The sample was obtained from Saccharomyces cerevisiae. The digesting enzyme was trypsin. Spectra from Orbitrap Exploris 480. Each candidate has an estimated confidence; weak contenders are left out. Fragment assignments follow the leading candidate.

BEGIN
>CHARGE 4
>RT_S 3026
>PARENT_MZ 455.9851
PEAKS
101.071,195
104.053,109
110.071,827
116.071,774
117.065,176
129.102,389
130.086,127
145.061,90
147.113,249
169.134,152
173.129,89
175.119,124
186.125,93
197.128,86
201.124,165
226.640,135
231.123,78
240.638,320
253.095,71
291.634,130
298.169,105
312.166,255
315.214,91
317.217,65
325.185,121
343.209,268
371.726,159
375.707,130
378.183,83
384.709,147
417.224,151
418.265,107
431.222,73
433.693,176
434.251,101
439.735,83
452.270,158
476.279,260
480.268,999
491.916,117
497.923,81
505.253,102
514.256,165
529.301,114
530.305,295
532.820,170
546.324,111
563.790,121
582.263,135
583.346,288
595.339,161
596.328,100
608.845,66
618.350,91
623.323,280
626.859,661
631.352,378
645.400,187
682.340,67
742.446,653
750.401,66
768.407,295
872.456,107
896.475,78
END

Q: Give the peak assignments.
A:
m/z 175.119: y1
m/z 417.224: y3
m/z 530.305: y4
m/z 631.352: y5
m/z 768.407: y6
m/z 384.709: y6^2
m/z 896.475: y7
m/z 514.256: y8^2
m/z 563.790: y9^2
m/z 497.923: y12^3
m/z 145.061: b2
m/z 582.263: b6
m/z 291.634: b6^2
m/z 750.401: y6-H2O
m/z 375.707: y6-H2O^2
m/z 439.735: y7-H2O^2
m/z 505.253: y8-H2O^2
m/z 312.166: b4-H2O
m/z 117.065: a2
m/z 101.071: imm. Q
m/z 104.053: imm. M
m/z 110.071: imm. H

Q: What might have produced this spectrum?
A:
1) GSGKHDLVMQHTLQNR - 99%

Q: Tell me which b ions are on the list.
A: b2 and b6.

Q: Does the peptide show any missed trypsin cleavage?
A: It contains 1, located after K4.